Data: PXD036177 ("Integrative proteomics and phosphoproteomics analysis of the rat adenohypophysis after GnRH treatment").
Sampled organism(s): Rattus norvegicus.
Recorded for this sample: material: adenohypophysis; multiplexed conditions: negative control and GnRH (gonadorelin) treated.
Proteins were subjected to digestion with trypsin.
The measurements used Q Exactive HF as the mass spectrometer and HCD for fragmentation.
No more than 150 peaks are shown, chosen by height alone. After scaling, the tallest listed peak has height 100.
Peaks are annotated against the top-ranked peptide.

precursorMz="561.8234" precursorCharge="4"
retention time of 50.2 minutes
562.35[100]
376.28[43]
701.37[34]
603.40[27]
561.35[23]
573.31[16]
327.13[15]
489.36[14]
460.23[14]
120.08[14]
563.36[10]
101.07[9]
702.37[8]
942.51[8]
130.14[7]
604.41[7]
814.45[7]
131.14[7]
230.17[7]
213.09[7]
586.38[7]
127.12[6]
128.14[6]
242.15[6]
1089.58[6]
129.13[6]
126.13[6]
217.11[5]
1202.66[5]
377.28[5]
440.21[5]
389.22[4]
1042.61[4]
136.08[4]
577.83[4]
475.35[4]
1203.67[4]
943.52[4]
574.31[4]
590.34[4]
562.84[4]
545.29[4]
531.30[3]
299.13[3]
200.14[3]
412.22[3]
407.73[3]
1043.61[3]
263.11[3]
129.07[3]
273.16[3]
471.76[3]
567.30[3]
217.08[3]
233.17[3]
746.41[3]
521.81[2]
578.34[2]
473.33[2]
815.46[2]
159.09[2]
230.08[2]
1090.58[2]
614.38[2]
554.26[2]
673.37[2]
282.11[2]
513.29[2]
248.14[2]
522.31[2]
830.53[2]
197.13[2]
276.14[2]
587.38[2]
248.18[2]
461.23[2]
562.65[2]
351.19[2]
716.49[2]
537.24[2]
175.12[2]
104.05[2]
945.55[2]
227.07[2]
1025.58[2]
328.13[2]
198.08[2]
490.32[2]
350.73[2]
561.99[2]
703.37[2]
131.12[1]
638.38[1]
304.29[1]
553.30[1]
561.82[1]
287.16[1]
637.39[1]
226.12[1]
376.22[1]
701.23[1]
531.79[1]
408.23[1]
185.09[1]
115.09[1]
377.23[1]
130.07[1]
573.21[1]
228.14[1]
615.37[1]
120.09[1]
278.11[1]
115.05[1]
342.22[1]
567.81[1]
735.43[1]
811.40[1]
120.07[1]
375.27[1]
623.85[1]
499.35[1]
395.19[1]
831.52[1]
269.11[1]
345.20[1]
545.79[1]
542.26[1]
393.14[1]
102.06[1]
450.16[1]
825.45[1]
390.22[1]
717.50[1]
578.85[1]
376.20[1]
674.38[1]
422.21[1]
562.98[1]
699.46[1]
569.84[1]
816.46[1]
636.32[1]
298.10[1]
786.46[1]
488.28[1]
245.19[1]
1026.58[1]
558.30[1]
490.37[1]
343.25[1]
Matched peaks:
- 376.28: y1 +K[TMT6plex]
- 489.36: y2 +I
- 245.19: y2++
- 603.40: y3 +N
- 716.49: y4 +I
- 830.53: y5 +N
- 945.55: y6 +D
- 1042.61: y7 +P
- 521.81: y7++
- 345.20: b1 +[TMT6plex]-D
- 460.23: b2 +D
- 573.31: b3 +I
- 701.37: b4 +Q
- 814.45: b5 +I
- 942.51: b6 +Q
- 1089.58: b7 +F
- 1202.66: b8 +L
- 586.38: y3-NH3
- 699.46: y4-NH3
- 1025.58: y7-NH3
- 569.84: y8-NH3++
- 673.37: a4
- 786.46: a5
- 561.82: precursor++++
- 185.09: int PD-CO
- 200.14: int NI-CO
- 213.09: int PD
- 228.14: int NI
- 230.08: int DN
- 242.15: int IQ
- 248.14: int QF-CO
- 276.14: int QF
- 327.13: int PDN
- 389.22: int IQF
- 440.21: int LPDN
- 554.26: int PDNIN
- 101.07: immonium Q
- 120.08: immonium F
- 230.17: tag ion
- 126.13: reporter ion
- 127.12: reporter ion
- 128.14: reporter ion
- 129.13: reporter ion
- 130.14: reporter ion
- 131.14: reporter ion
- 328.13: int PDN 13C
- 377.28: y1 13C
- 390.22: int IQF 13C
- 461.23: b2 13C
- 522.31: y7++ 13C
- 574.31: b3 13C
- 587.38: y3-NH3 13C
- 604.41: y3 13C
- 674.38: a4 13C
- 702.37: b4 13C
- 703.37: b4 13C2
- 717.50: y4 13C
- 815.46: b5 13C
- 816.46: b5 13C2
- 943.52: b6 13C
- 1026.58: y7-NH3 13C
- 1043.61: y7 13C
- 1090.58: b7 13C
- 1203.67: b8 13C
Leading candidate: [TMT6plex]-DDIQIQFLPDNINIK[TMT6plex] (99%)
Calculated monoisotopic mass: 2243.2567 Da
Intensity explained: 57%
Bonds covered: 14 of 14
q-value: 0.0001
Source protein: NudC domain-containing protein 1 (Nudcd1, A0A9K3Y8F7)
Position in protein: 297-311
Organism: Rattus norvegicus
Neutral mass: 2243.264 Da
Order not fixed by the main ion series: none